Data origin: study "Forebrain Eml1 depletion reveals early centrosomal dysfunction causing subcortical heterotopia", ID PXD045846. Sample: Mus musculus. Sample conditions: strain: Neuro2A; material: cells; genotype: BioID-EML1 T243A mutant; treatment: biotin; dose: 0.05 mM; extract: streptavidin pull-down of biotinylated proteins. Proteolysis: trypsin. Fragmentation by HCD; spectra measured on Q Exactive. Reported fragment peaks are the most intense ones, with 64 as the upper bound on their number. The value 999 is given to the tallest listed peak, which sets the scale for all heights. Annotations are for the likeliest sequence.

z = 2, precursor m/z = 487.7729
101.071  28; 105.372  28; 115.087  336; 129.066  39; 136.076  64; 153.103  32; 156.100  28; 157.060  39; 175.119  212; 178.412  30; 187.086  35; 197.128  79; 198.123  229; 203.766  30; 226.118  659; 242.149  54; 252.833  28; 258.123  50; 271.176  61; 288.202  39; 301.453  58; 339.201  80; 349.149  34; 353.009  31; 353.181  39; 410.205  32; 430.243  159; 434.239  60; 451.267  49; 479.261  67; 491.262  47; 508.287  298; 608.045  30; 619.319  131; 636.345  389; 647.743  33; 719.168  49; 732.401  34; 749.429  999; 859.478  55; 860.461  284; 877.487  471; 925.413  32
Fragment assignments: y1 +R at 175.12, y2 +L at 288.20, y3 +Y at 451.27, y4 +G at 508.29, y5 +Q at 636.35, y6 +L at 749.43, y7 +Q at 877.49, b2 +PQ at 226.12, b3 +L at 339.20, y2-NH3 at 271.18, y3-NH3 at 434.24, y4-NH3 at 491.26, y5-NH3 at 619.32, y6-NH3 at 732.40, y7-NH3 at 860.46, a2 at 198.12, parent-NH3++ at 479.26, internal QL at 242.15, internal QGY at 349.15, immonium Q at 101.07, immonium Y at 136.08
Candidate: PQLQGYLR (0.99)
Formula: C44H71N13O12
Calculated mass: 973.5345 Da
Backbone bonds with an ion: 7 of 7
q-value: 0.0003
Protein: Large ribosomal subunit protein eL6 (Rpl6, P47911)
Residues: 273-280
Precursor neutral mass: 973.531 Da